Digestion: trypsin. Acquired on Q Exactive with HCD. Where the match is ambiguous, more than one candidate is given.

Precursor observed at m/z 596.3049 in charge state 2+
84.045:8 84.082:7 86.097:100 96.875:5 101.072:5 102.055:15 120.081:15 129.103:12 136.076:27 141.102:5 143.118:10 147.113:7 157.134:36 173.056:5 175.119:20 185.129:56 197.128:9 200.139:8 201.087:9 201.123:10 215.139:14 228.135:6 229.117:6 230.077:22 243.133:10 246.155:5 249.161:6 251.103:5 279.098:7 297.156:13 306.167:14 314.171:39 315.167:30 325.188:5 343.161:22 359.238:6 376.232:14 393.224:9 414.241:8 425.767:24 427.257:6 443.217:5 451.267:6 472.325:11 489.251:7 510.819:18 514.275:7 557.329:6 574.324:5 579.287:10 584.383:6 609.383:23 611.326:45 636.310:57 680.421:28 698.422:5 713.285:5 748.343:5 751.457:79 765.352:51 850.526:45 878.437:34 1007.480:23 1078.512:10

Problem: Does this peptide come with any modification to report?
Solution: No modification to report.

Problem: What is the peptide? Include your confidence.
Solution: LAELEGGEAFR, 0.99

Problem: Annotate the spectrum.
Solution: [(84.05, "imm(E-H2O)"), (86.10, "imm(L/I)"), (102.06, "imm(E)"), (120.08, "imm(F)"), (157.13, "a2"), (175.12, "y1"), (185.13, "b2"), (201.09, "AE internal"), (215.14, "EL-CO internal"), (243.13, "EL internal"), (314.17, "b3"), (393.22, "y3"), (427.26, "b4"), (443.22, "AELE internal"), (579.29, "y5"), (636.31, "y6"), (765.35, "y7"), (878.44, "y8"), (1007.48, "y9"), (1078.51, "y10")]

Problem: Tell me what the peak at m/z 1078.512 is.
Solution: The ion y10 gives the peak at m/z 1078.512; it corresponds to the last 10 residues (AELEGGEAFR), charge 1+.

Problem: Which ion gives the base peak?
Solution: Identity of m/z 86.097: imm(L/I) - the immonium ion of leucine or isoleucine.